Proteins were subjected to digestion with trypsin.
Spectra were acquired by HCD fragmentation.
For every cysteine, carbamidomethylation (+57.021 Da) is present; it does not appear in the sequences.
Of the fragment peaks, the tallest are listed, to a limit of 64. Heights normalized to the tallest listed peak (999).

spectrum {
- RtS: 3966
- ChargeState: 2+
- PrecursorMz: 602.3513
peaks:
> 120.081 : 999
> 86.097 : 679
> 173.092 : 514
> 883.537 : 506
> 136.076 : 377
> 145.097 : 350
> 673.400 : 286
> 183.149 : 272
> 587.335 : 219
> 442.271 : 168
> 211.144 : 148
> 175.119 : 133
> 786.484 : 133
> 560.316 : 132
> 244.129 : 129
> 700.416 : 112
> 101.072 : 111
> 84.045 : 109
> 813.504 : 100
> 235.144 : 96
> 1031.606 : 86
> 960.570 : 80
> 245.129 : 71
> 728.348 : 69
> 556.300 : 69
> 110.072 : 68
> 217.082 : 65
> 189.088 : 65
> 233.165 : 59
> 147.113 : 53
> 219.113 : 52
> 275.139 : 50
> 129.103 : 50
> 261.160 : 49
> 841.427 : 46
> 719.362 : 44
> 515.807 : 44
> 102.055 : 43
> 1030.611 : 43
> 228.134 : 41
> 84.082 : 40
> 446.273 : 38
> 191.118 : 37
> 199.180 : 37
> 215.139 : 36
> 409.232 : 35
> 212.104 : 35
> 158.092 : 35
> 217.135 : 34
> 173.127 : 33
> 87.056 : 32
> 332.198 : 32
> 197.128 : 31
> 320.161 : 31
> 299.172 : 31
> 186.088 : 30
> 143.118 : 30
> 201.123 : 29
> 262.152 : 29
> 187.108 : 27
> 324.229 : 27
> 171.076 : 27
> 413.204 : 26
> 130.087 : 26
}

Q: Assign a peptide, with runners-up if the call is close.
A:
  TAAFLLPIMAR | strong

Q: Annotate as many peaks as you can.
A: Imm-L/I 86.097, Imm-F 120.081, a(2)+ 145.097, y(1)-NH3+ 158.092, b(2)+ 173.092, y(1)+ 175.119, LP-CO internal 183.149, AF-CO internal 191.118, LP internal 211.144, AF internal 219.113, FL-CO internal 233.165, b(3)+ 244.129, FL internal 261.160, LLP internal 324.229, AFL internal 332.198, y(5)+ 587.335, y(6)+ 700.416, y(7)+ 813.504, y(8)+ 960.570, y(9)+ 1031.606

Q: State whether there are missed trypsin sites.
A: None.

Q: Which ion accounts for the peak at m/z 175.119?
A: The ion at m/z 175.119 is y(1)+, corresponding to the last residue (R), charge 1+.

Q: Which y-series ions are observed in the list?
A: y1, y5, y6, y7, y8 and y9.

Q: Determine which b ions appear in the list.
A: b2 and b3.